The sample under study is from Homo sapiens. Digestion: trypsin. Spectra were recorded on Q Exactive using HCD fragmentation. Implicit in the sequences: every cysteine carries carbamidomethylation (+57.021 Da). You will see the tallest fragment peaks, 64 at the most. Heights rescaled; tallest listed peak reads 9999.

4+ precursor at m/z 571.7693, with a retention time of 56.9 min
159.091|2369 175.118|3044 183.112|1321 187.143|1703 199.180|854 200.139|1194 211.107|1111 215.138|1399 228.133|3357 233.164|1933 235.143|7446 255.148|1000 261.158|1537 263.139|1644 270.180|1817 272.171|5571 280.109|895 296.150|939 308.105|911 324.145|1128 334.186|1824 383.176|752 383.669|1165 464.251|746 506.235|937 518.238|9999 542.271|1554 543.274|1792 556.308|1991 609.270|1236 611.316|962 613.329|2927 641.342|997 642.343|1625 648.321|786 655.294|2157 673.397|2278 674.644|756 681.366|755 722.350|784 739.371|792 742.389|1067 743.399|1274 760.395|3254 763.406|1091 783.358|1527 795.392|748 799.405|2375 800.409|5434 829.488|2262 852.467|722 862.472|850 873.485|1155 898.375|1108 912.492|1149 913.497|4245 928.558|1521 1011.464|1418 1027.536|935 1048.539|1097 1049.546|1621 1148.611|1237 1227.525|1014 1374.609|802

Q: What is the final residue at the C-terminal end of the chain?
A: Arginine, i.e. R.

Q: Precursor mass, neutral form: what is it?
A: The calculation (m/z − 1.00728) × 4 returns 2283.048 Da.

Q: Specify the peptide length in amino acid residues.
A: Residue count: 18.

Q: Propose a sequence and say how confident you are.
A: VYPVHWQFSELDQHPMDR
Chance of being right: 99%

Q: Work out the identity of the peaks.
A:
- y4, 518.24
- a2, 235.14
- y1, 175.12
- Imm-W, 159.09
- y5, 655.29
- internal PVH, 334.19
- b2, 263.14
- y6, 783.36
- y8, 1011.46
- y14^3+, 609.27
- y6-NH3^2+, 383.67
- y7, 898.38
- y10, 1227.53
- y8^2+, 506.24
- y11, 1374.61
- internal PVHWQ, 648.32
- y16^3+, 674.64
- y6-H2O^2+, 383.18
- internal PVHWQF, 795.39